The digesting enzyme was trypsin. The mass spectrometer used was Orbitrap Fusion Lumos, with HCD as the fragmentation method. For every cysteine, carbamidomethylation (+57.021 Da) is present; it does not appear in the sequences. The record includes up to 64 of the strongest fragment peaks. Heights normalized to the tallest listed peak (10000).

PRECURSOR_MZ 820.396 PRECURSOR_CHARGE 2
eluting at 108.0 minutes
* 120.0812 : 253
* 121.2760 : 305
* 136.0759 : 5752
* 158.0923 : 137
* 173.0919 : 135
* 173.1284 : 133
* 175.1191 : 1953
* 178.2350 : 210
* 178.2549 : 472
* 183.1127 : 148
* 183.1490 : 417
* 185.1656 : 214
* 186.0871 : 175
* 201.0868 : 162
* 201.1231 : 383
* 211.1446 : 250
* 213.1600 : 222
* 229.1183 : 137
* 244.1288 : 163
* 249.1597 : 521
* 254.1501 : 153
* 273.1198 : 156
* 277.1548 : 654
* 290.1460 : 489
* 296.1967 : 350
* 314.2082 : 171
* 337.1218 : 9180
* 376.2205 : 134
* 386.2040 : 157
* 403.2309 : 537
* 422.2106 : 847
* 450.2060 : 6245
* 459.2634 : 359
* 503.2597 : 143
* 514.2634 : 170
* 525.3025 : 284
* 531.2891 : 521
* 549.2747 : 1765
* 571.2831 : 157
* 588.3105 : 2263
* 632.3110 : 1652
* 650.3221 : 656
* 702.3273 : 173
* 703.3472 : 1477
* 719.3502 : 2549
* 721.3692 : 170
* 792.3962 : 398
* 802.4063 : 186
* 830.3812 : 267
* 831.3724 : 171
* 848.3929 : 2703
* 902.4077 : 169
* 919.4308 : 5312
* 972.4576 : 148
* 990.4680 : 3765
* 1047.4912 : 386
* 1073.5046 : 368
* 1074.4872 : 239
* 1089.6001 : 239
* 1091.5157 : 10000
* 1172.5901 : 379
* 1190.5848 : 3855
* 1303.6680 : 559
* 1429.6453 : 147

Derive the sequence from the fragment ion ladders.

Given a precursor m/z of 820.396 and a charge of 2+, the neutral mass equals 1638.777 Da.

y ions, from the C-terminus, starting at water plus a proton (19.018):
y1 175.1191: +156.1013 = R
y2 290.1460: +115.0269 = D
y3 403.2309: +113.0849 = L/I
y4 531.2891: +128.0582 = Q
y5 588.3105: +57.0214 = G
y6 719.3502: +131.0397 = M
y7 848.3929: +129.0427 = E
y8 919.4308: +71.0379 = A
y9 990.4680: +71.0372 = A
y10 1091.5157: +101.0477 = T
y11 1190.5848: +99.0691 = V
y12 1303.6680: +113.0832 = L/I
Remainder from the last y ion to MH+: 336.12 = a gap, not read here

From the N-terminus, the b series, with one proton (1.007) as its origin:
b ion 337.1218: +336.1145 = a gap, not read here
b ion 450.2060: +113.0842 = L/I
b ion 549.2747: +99.0687 = V
b ion 650.3221: +101.0474 = T
b ion 792.3962: +142.0741 = maybe A + A

These singly charged ions give only part of the sequence: [gap 336.1145]LVTAAEMGQLDR. L = Leu or Ile.

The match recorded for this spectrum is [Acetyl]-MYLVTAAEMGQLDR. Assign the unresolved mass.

[Acetyl]-MY weighs 336.114, for the gap of 336.1145.
Its calculated mass is 1638.775 Da, and the precursor gives 1638.777.

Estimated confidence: 99%
Assignments: 136.0759 = Y immonium, 158.0923 = y(1)-17, 173.0919 = internal-TA, 173.1284 = internal-VT-28, 175.1191 = y(1), 183.1127 = internal-VT-18, 185.1656 = internal-LV-28, 186.0871 = internal-GQ, 201.0868 = internal-AE, 201.1231 = internal-VT, 213.1600 = internal-LV, 229.1183 = internal-LD, 244.1288 = internal-TAA, 249.1597 = internal-YL-28, 273.1198 = y(2)-17, 277.1548 = internal-YL, 290.1460 = y(2), 296.1967 = internal-LVT-18, 314.2082 = internal-LVT, 337.1218 = b(2), 376.2205 = internal-YLV, 386.2040 = y(3)-17, 403.2309 = y(3), 422.2106 = a(3), 450.2060 = b(3), 514.2634 = y(4)-17, 531.2891 = y(4), 549.2747 = b(4), 571.2831 = y(5)-17, 588.3105 = y(5), 632.3110 = b(5)-18, 650.3221 = b(5), 702.3273 = y(6)-17, 703.3472 = b(6)-18, 719.3502 = y(6), 792.3962 = b(7), 830.3812 = y(7)-18, 831.3724 = y(7)-17, 848.3929 = y(7), 902.4077 = y(8)-17, 919.4308 = y(8), 972.4576 = y(9)-18, 990.4680 = y(9), 1073.5046 = y(10)-18, 1074.4872 = y(10)-17, 1091.5157 = y(10), 1190.5848 = y(11), 1303.6680 = y(12)